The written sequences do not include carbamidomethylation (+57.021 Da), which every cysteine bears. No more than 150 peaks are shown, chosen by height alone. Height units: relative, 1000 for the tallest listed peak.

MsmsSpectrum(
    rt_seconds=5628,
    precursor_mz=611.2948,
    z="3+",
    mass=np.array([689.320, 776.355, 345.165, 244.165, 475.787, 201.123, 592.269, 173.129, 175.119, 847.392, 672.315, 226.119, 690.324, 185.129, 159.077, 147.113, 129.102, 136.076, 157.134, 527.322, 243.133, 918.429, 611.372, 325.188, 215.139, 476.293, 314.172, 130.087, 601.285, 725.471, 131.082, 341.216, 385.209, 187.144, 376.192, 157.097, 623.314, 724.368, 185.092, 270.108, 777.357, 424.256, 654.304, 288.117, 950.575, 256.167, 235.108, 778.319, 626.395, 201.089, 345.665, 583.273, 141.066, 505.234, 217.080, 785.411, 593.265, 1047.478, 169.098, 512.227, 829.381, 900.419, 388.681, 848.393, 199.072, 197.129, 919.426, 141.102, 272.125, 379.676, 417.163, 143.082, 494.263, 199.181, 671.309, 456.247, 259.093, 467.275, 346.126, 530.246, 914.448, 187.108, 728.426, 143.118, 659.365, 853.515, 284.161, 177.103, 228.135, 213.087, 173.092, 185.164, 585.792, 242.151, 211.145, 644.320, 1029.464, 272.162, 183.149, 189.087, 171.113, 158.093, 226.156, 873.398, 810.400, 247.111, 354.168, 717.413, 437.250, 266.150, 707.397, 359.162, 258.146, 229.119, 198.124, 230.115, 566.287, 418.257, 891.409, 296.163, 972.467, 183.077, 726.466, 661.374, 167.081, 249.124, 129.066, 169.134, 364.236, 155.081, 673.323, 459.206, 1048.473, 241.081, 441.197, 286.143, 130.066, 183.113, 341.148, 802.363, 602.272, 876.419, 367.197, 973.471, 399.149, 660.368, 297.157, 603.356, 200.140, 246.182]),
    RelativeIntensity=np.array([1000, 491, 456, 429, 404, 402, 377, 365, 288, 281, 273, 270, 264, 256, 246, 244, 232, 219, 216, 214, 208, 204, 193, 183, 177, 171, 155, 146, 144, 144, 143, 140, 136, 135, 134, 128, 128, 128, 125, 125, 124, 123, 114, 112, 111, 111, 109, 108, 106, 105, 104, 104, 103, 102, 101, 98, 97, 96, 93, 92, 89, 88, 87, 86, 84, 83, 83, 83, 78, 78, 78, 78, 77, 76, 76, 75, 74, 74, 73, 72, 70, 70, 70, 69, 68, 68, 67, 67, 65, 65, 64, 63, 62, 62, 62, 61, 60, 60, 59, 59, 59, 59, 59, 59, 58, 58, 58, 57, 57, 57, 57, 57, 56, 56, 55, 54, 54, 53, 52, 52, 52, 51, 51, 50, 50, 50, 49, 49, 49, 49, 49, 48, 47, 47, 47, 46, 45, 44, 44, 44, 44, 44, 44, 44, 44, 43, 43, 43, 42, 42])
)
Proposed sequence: ASEELAALEAASPSENSR (confidence 0.99)
Mods: none
Chemical formula: C74H122N22O32
Calculated mass: 1830.8595 Da
Precursor error: +1.6 ppm
Explained intensity: 41%
Cleavages seen: 15 of 17
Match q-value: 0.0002
Residues the ladder does not order: A1-S2, N16-S17
Interpreted peaks: 175.119 is y1, 376.192 is y3, 505.234 is y4, 592.269 is y5, 689.320 is y6, 345.165 is y6++, 776.355 is y7, 388.681 is y7++, 847.392 is y8, 918.429 is y9, 1047.478 is y10, 159.077 is b2, 288.117 is b3, 417.163 is b4, 530.246 is b5, 601.285 is b6, 672.315 is b7, 785.411 is b8, 914.448 is b9, 158.093 is y1-NH3, 671.309 is y6-H2O, 379.676 is y7-H2O++, 829.381 is y8-H2O, 900.419 is y9-H2O, 1029.464 is y10-H2O, 141.066 is b2-H2O, 270.108 is b3-H2O, 399.149 is b4-H2O, 583.273 is b6-H2O, 654.304 is b7-H2O, 131.082 is a2, 230.115 is int(AAS), 256.167 is int(LAA), 272.125 is int(EAA), 296.163 is int(ELA-H2O), 314.172 is int(ELA), 346.126 is int(SEE), 385.209 is int(ELAA), 459.206 is int(SEEL), 345.665 is y6++ iso1, 673.323 is b7 iso1, 690.324 is y6 iso1, 777.357 is y7 iso1, 848.393 is y8 iso1, 919.426 is y9 iso1, 1048.473 is y10 iso1

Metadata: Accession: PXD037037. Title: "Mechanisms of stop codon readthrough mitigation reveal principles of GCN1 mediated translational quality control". Species listed for the study: Caenorhabditis elegans and Homo sapiens. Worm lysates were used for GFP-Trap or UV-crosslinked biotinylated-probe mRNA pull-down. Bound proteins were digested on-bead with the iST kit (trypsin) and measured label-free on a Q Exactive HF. Peptides were generated by digestion with trypsin. The mass spectrometer used was Q Exactive HF, with HCD as the fragmentation method.